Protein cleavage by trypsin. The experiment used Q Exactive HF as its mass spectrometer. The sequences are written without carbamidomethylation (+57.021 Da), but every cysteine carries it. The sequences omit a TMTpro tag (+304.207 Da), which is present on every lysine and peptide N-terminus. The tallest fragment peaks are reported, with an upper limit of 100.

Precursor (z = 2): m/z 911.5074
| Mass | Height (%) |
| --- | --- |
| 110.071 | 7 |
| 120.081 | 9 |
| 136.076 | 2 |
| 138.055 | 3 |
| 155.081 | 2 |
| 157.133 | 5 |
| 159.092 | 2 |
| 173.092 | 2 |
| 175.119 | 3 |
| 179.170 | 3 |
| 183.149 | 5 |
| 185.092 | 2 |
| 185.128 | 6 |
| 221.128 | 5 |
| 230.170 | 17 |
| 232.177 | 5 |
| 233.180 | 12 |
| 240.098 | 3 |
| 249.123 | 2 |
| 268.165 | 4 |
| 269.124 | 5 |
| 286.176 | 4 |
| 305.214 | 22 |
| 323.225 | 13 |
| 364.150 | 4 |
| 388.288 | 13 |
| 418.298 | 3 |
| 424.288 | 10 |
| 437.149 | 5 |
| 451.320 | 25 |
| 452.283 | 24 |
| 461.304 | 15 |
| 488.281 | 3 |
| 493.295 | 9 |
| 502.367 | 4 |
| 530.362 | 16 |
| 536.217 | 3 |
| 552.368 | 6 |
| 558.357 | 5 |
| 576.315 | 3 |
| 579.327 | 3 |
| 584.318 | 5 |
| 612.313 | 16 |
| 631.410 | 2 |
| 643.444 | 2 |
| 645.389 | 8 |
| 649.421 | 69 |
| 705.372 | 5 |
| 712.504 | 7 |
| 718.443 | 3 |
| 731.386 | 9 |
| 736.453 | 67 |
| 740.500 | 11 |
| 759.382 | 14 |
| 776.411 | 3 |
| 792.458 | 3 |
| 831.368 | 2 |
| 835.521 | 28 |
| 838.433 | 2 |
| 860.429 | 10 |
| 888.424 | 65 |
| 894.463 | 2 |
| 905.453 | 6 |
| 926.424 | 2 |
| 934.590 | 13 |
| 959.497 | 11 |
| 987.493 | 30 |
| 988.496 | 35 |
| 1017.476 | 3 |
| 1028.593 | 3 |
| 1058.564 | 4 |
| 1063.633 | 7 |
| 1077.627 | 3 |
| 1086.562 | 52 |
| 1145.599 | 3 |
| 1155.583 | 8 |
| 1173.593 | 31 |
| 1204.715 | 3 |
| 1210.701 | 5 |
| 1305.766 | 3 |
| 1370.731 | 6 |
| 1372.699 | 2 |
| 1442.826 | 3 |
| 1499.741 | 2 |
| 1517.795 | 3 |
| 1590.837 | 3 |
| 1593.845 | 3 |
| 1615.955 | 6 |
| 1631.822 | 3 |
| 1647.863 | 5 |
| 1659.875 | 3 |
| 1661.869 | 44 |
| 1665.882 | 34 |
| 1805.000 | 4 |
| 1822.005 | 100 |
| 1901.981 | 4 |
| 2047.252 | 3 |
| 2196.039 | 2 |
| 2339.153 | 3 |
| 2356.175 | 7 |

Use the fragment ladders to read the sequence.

The neutral mass is 1821.000 Da for the 2+ precursor at m/z 911.5074.

The y series is read from the C-terminus and starts from water plus a proton (19.018):
y1 451.320: +432.302 = K(+304.21)
y2 552.368: +101.048 = T
y3 649.421: +97.053 = P
y4 736.453: +87.032 = S
y5 835.521: +99.068 = V
y6 934.590: +99.069 = V
y7 1063.633: +129.043 = E
y8 1210.701: +147.068 = F
y9 1370.731: +160.030 = C(+57.02)
What is left from the last y ion to MH+: 451.28 = F with the terminal +304.21

In the b series, reading runs from the N-terminus and begins at a proton (1.007):
b1 452.283: +451.276 = F with the terminal +304.21
b2 612.313: +160.030 = C(+57.02)
b3 759.382: +147.069 = F
b4 888.424: +129.042 = E
b5 987.493: +99.069 = V
b6 1086.562: +99.069 = V
b7 1173.593: +87.031 = S
What remains between the final b ion and the whole peptide (MH+, less water)? 630.40 = a stretch that the mass alone does not identify

FCFEVVSPTK is the matched peptide, and its calculated mass is 1820.999 Da.

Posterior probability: 99%
Identified fragments: y1 451.320; y2 552.368; y3 649.421; y4 736.453; y5 835.521; y6 934.590; y7 1063.633; y8 1210.701; y9 1370.731; b1 452.283; b2 612.313; b3 759.382; b4 888.424; b5 987.493; b6 1086.562; b7 1173.593; y3-18 631.410; y4-18 718.443; b7-18 1155.583; a1 424.288; a2 584.318; a3 731.386; a4 860.429; a5 959.497; a6 1058.564; a7 1145.599; parent 1822.005; SP internal 185.092; VVS-18 internal 268.165; VVS internal 286.176; CFE internal 437.149; CFEV internal 536.217; imm. F 120.081; cleaved tag 305.214; b5 isotope 988.496